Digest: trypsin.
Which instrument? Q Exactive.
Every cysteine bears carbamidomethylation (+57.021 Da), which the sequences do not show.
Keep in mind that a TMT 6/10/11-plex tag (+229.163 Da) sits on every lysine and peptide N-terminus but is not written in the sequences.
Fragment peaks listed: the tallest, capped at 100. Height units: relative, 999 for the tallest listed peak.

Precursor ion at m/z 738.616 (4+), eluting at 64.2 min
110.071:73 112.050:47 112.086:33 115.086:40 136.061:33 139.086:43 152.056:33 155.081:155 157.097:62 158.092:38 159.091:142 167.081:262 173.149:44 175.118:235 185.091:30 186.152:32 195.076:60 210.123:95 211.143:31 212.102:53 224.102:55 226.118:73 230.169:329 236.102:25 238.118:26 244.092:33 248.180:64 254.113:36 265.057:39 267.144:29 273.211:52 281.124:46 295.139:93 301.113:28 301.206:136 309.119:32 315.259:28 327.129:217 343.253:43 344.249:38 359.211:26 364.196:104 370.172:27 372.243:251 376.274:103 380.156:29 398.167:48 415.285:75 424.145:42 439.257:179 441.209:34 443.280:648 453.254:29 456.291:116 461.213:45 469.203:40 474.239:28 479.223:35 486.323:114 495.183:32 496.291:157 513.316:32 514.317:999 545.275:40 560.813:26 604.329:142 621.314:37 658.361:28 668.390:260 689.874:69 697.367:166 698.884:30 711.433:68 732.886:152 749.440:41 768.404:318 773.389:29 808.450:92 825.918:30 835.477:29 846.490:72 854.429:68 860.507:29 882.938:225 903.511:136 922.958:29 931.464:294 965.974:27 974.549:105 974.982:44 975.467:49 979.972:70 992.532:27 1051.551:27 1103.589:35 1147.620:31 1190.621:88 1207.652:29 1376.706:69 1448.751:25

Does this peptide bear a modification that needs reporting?
Yes; phosphorylation on S8.

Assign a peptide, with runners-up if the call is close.
AAAAPGAS[+79.9663]PSPGGDAAWSEAGPGPRPLAR (0.95); or AAAAPGASPS[+79.9663]PGGDAAWSEAGPGPRPLAR (0.05)

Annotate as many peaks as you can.
112.086: Imm-R-NH3; 155.081: int PG; 157.097: int PS-CO; 158.092: y1-NH3; 159.091: Imm-W; 167.081: int PS-H2O; 175.118: y1; 185.091: int PS; 211.143: int PL; 212.102: int PGG; 226.118: int APG; 230.169: tag ion; 244.092: int GDA; 265.057: int S[+79.9663]P; 273.211: a1; 301.113: int GGDA; 301.206: b1; 327.129: int PGGD; 344.249: a2; 372.243: b2; 398.167: int PGGDA; 415.285: a3; 443.280: b3; 456.291: y4; 469.203: int PGGDAA; 486.323: a4; 496.291: y10^2; 514.317: b4; 560.813: y11^2; 604.329: y12^2; 621.314: y19^3; 668.390: b6; 697.367: y13^2; 732.886: y14^2; 749.440: y7-NH3; 768.404: y15^2; 808.450: b8-H3PO4; 825.918: y16^2; 846.490: y8-NH3; 854.429: y17^2; 882.938: y18^2; 903.511: y9-NH3; 922.958: y19-NH3^2; 931.464: y19^2; 965.974: y20-H2O^2; 974.549: y10-NH3; 974.982: y20^2; 992.532: b10-H3PO4; 1103.589: y11-NH3; 1190.621: y12-NH3; 1207.652: y12; 1376.706: y13-NH3